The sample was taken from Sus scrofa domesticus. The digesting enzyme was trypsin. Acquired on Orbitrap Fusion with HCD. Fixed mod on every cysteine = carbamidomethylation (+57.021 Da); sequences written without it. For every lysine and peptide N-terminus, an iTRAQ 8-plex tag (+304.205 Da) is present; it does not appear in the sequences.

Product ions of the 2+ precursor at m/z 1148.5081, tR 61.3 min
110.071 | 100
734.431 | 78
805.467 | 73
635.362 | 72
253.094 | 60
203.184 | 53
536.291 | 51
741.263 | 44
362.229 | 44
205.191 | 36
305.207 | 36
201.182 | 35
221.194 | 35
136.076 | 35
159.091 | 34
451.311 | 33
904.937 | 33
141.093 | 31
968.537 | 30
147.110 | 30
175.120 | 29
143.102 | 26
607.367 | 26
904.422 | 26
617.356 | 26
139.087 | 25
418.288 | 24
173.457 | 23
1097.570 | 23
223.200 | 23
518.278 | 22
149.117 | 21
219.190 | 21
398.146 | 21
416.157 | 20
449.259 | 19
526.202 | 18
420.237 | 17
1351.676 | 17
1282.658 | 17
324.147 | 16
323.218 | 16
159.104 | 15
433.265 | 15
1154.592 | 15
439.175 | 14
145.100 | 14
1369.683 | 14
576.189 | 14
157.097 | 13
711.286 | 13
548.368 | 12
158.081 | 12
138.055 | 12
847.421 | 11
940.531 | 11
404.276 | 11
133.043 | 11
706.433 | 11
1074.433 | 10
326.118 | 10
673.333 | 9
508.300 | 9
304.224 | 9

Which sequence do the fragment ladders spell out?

The precursor m/z of 1148.5081 at charge 2+ translates to a neutral mass of 2295.002 Da.

b ladder as read from the N-terminus, with a proton (1.007) as the base:
b1 362.229: +361.222 = G with the terminal +304.21
b2 449.259: +87.030 = S
b3 536.291: +87.032 = S
b4 635.362: +99.071 = V
b5 734.431: +99.069 = V
b6 805.467: +71.036 = A
b7 968.537: +163.070 = Y
b8 1097.570: +129.033 = E
b9 1154.592: +57.022 = G
b10 1282.658: +128.066 = Q
b11 1369.683: +87.025 = S
Remainder from the last b ion to MH+ minus water: 908.32 = an unresolved gap

Together the steps give GSSVVAYEGQS<908.32>, with each open stretch written as its mass.

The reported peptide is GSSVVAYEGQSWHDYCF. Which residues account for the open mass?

908.32 = WHDYC[Carbamidomethyl]F (calculated 908.328)
Whole peptide: calculated 2295.021 Da, measured 2295.002.

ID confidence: 99%
Annotation: immonium H 110.071 | immonium C(cam) 133.043 | immonium Y 136.076 | immonium W 159.091 | int(HD) 253.094 | y2+ 326.118 | b1+ 362.229 | int(HDY) 416.157 | b2+ 449.259 | a3+ 508.300 | b3-H2O+ 518.278 | int(SWHD) 526.202 | b3+ 536.291 | a4+ 607.367 | b4-H2O+ 617.356 | b4+ 635.362 | a5+ 706.433 | b5+ 734.431 | y5+ 741.263 | b6+ 805.467 | b14++ 904.422 | a7+ 940.531 | b7+ 968.537 | b8+ 1097.570 | b9+ 1154.592 | b10+ 1282.658 | b11-H2O+ 1351.676 | b11+ 1369.683